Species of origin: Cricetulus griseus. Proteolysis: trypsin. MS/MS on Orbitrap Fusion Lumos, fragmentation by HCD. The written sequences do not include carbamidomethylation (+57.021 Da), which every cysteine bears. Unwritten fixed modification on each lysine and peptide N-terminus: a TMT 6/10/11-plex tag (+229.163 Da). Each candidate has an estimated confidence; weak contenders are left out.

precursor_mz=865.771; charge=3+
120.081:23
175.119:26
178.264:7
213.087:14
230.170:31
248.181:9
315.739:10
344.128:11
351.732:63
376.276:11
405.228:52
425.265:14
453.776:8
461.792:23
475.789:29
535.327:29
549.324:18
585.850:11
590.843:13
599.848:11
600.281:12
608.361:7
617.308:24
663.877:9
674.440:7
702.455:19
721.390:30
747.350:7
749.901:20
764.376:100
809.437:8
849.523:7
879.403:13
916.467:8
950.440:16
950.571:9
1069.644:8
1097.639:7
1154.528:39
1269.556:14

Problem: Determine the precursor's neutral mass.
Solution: That works out to 2594.291 Da: (m/z − 1.00728) × 3.

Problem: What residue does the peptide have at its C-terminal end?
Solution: R (arginine).

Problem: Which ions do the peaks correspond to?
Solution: F immonium at 120.081, y1 at 175.119, internal PD at 213.087, whole tag at 230.170, internal PDM at 344.128, b2++ at 351.732, y3 at 405.228, b3++ at 425.265, b4++ at 475.789, b5++ at 549.324, b6-H2O++ at 590.843, b6++ at 599.848, y5-NH3 at 600.281, y5 at 617.308, b7++ at 663.877, b2 at 702.455, b8++ at 721.390, y6-NH3 at 747.350, b9++ at 749.901, y6 at 764.376, b3 at 849.523, y7 at 879.403, b12++ at 916.467, y8 at 950.440, b4 at 950.571, a5 at 1069.644, b5 at 1097.639, y10 at 1154.528, y11 at 1269.556

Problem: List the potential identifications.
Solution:
  KDFTFTQDGFADFPDMVR	0.99

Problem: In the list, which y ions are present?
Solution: y1, y3, y5, y6, y7, y8, y10 and y11.

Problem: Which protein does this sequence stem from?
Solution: Lysosomal alpha-glucosidase (A0A8C2QK49), residues 408 to 425; the same sequence is also encoded elsewhere (other genes: 1).

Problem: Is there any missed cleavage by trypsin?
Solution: Yes, 1; the enzyme did not cut after K1.

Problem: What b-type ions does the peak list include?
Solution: b2, b3, b4, b5, b6, b7, b8, b9 and b12.